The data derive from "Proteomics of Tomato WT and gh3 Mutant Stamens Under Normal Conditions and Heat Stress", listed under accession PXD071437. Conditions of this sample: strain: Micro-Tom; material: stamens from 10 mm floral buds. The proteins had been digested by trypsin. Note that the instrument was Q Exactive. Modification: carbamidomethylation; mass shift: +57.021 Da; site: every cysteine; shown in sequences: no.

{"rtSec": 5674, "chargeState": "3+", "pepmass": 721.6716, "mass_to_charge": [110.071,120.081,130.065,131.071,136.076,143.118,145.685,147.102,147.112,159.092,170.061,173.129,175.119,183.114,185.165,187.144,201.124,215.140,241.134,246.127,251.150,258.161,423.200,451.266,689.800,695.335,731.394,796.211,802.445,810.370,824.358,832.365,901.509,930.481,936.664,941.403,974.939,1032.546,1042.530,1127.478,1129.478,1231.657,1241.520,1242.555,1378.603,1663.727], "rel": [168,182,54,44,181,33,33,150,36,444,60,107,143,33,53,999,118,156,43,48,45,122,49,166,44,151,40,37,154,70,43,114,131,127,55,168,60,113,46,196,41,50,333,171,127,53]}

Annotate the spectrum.
175.119 is y1, 451.266 is y3, 695.335 is y5, 810.370 is y6, 941.403 is y7, 1127.478 is y8, 1241.520 is y9, 1378.603 is y10, 689.800 is y10²⁺, 1663.727 is y13, 832.365 is y13²⁺, 974.939 is y15²⁺, 215.140 is b2, 187.144 is a2, 251.150 is int. LH, 423.200 is int. GDLH, 110.071 is imm. H, 136.076 is imm. Y, 159.092 is imm. W

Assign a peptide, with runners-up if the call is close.
TIWVGDLHNWMDEDYLR
Posterior probability: 0.99
Lower-ranked matches: none

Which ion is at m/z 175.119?
The ion y1 gives the peak at m/z 175.119; it corresponds to the last residue (R), charge 1+.

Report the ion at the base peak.
Ion: a2. m/z: 187.144. Corresponds to the first 2 residues (TI), charge 1+, minus CO.

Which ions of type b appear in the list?
b2.

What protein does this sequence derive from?
RRM domain-containing protein (A0A3Q7G6V3), residues 116 to 132.